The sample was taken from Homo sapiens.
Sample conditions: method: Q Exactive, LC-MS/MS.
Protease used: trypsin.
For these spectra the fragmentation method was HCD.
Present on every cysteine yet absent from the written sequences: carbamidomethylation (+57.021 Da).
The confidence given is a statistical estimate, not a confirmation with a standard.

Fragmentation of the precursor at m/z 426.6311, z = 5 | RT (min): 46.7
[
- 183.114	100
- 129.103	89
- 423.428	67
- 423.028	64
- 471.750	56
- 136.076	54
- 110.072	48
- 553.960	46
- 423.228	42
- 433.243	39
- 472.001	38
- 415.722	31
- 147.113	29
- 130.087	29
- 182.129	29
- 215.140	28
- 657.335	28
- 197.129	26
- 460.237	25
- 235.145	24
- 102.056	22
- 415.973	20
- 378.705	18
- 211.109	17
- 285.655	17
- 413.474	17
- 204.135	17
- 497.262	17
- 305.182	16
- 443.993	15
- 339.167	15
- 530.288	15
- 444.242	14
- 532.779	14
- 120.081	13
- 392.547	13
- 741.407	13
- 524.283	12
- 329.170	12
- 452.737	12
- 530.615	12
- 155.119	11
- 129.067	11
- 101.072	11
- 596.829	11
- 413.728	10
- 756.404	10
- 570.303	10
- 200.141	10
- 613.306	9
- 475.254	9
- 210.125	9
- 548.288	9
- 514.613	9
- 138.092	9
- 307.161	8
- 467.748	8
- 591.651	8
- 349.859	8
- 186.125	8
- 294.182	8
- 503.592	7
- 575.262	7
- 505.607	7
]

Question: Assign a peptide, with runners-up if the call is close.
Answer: QVEIAQREGAKYVSHGATGK
Confidence: secure

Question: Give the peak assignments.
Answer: 101.072: a1; 102.056: immonium E; 110.072: immonium H; 129.067: int. GA; 129.103: y1-H2O; 130.087: y1-NH3; 136.076: immonium Y; 147.113: y1; 186.125: y2-H2O; 200.141: a2; 204.135: y2; 210.125: b2-H2O; 211.109: b2-NH3; 285.655: y6++; 305.182: y3; 307.161: y9+++; 329.170: y7++; 339.167: b3-H2O; 349.859: y10+++; 378.705: y8++; 392.547: y12+++; 423.028: parent-H2O^5; 423.228: parent-NH3^5; 423.428: parent-NH3^5 isotope; 433.243: y5; 460.237: y9++; 497.262: b9-H2O++; 524.283: y10++; 532.779: b10-H2O++; 553.960: y16+++; 570.303: y6; 591.651: y17+++; 596.829: b11-H2O++; 657.335: y7; 756.404: y8